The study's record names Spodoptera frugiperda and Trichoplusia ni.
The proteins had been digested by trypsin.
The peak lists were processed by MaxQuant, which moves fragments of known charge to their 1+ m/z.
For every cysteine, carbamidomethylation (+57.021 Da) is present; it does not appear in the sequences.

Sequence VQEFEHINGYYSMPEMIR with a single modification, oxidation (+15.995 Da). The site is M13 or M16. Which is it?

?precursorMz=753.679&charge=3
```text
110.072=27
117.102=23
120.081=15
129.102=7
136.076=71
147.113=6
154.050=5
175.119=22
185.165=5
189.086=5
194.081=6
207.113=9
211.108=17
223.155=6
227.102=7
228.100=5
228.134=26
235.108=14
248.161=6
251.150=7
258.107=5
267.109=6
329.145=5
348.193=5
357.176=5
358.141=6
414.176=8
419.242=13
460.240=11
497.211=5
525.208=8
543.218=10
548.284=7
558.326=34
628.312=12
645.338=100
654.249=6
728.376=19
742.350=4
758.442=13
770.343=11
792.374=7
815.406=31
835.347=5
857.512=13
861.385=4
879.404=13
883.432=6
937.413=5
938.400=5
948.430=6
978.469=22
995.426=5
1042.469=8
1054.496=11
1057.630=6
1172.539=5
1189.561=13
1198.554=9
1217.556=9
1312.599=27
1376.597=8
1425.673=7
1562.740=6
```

M13 bears the modification, and the peptide is VQEFEHINGYYSM[Oxidation]PEMIR. What is seen for y3 at 419.242, y4 at 548.284 and y5 at 645.338 fits M13 and does not fit M16.

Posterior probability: 99%
Marked peaks: y1 (175.119); y3 (419.242); y4 (548.284); y5 (645.338); y6 (792.374); y7 (879.404); y8 (1042.469); y11 (1376.597); b2 (228.134); b3 (357.176); b6 (770.343); b7 (883.432); b9 (1054.496); b10 (1217.556); y5-17 (628.312); y6-64 (728.376); y7-64 (815.406); y8-64 (978.469); y10-64 (1198.554); y11-64 (1312.599); y12-64 (1425.673); y13-64 (1562.740); b2-17 (211.108); a6 (742.350); a10 (1189.561); internal HI-28 (223.155); internal PE (227.102); internal HI (251.150); internal QE (258.107); internal EH (267.109); internal PEM (358.141); internal FEH (414.176); internal EFEH (543.218); imm(H) (110.072); imm(F) (120.081); imm(Y) (136.076)